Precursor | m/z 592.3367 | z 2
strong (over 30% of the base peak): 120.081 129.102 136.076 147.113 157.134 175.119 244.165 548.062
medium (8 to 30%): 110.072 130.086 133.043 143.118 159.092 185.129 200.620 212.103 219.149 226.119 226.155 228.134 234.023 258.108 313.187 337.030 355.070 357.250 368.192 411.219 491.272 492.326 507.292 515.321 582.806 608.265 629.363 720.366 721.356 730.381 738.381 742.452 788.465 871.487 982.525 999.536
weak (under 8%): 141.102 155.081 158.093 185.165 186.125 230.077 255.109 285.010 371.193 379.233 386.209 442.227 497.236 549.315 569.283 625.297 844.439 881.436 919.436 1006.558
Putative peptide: AIQELNGTIPK (prob. 99%)
Theoretical neutral mass: 1182.6608 Da | Error: -1.7 ppm | Explained intensity: 45% | Cleavages seen: 8 of 10 | Species: Tenebrio molitor
Peak labels:
ion	m/z
y1-H2O	129.102
y1-NH3	130.086
y1	147.113
a2	157.134
b2	185.129
y2-H2O	226.155
y2	244.165
b3	313.187
y3	357.250
internal IQE	371.193
b4	442.227
y9-H2O 2+	491.272
y5	515.321
y6	629.363
y7	742.452
y8	871.487
y9-NH3	982.525

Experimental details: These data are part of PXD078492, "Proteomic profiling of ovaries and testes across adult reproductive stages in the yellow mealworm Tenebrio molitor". Organism: Tenebrio molitor. Recorded for this sample: material: ovary; time: 1 days post-eclosion. Peptides were generated by digestion with trypsin. For these measurements the instrument was Q Exactive HF and fragmentation was done by HCD.